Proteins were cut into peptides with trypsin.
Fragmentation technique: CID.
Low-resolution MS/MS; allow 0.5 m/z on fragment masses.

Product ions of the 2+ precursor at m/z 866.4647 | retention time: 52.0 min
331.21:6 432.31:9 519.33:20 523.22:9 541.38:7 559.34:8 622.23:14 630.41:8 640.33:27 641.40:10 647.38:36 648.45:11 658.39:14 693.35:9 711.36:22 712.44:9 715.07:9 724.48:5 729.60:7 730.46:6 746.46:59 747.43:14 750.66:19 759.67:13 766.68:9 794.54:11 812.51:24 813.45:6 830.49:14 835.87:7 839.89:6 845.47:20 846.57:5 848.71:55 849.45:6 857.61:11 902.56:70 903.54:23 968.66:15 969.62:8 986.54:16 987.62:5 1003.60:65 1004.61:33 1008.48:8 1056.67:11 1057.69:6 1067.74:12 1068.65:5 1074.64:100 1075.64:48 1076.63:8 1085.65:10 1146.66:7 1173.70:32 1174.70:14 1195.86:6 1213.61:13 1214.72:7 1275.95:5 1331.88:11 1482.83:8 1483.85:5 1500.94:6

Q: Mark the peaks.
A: {"331.21": "y3 +VGR", "432.31": "y4 +T", "519.33": "y5 +S", "647.38": "y6 +Q", "746.46": "y7 +V", "845.47": "y8 +V", "902.56": "y9 +G", "1003.60": "y10 +T", "1074.64": "y11 +A", "1173.70": "y12 +V", "1331.88": "y14 +GT", "759.67": "y16^2 +AD", "559.34": "b6", "658.39": "b7 +V", "830.49": "b9 +AT", "986.54": "b11 +GV", "1085.65": "b12 +V", "1213.61": "b13 +Q", "1056.67": "y11-H2O", "715.07": "y15-H2O^2", "750.66": "y16-H2O^2", "541.38": "b6-H2O", "640.33": "b7-H2O", "711.36": "b8-H2O", "812.51": "b9-H2O", "1482.83": "b16-H2O", "630.41": "a7 or y6-NH3", "857.61": "precursor-H2O^2", "641.40": "b7-H2O iso1", "648.45": "y6 iso1", "712.44": "b8-H2O iso1", "747.43": "y7 iso1", "846.57": "y8 iso1", "903.54": "y9 iso1", "987.62": "b11 iso1", "1004.61": "y10 iso1", "1075.64": "y11 iso1", "1174.70": "y12 iso1", "1214.72": "b13 iso1"}

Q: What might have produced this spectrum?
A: TLADGTVATGVVQSTVGR (very high)

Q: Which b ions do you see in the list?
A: b6, b7, b9, b11, b12 and b13.

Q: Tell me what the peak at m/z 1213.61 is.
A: The m/z 1213.61 peak is b13, meaning the first 13 residues (TLADGTVATGVVQ), charge 1+.

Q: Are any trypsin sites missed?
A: No missed sites.